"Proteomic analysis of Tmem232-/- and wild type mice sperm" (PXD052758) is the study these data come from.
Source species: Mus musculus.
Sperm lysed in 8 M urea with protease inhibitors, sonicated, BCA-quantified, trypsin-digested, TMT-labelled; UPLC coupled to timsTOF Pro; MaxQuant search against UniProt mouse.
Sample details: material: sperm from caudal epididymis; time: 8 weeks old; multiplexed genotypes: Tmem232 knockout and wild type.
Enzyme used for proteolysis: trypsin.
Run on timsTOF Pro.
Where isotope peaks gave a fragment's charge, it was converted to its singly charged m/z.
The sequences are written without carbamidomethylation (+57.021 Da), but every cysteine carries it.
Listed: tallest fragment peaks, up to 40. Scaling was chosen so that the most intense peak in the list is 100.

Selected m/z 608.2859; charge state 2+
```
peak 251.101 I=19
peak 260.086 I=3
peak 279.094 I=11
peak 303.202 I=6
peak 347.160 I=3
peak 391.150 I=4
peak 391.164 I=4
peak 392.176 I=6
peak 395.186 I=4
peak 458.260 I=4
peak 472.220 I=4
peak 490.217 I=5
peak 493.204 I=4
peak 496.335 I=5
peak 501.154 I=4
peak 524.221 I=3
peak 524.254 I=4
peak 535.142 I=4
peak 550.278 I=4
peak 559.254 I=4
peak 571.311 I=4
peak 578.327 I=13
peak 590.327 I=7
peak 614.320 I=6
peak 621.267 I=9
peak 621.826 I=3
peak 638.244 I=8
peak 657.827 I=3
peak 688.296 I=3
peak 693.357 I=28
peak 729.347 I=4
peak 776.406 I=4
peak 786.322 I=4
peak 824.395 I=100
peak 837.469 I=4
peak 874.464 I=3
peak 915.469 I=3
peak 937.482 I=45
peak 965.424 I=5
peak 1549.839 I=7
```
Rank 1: N(deam)YIMDFQVGK - probable, 95%
Calculated monoisotopic mass: 1214.5642 Da
Precursor error: -5.7 ppm
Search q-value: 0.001
Source protein: Retinol-binding protein 1 (Rbp1, Q00915)
Protein's organism: Mus musculus
Precursor neutral mass: 1214.557 Da
Residues the ladder does not order: N1-Y2, F6-Q7, V8-K10
Peaks accounted for:
* 251.10 = a2
* 279.09 = b2
* 303.20 = y3
* 392.18 = b3
* 578.33 = y5
* 638.24 = b5
* 693.36 = y6
* 824.40 = y7
* 937.48 = y8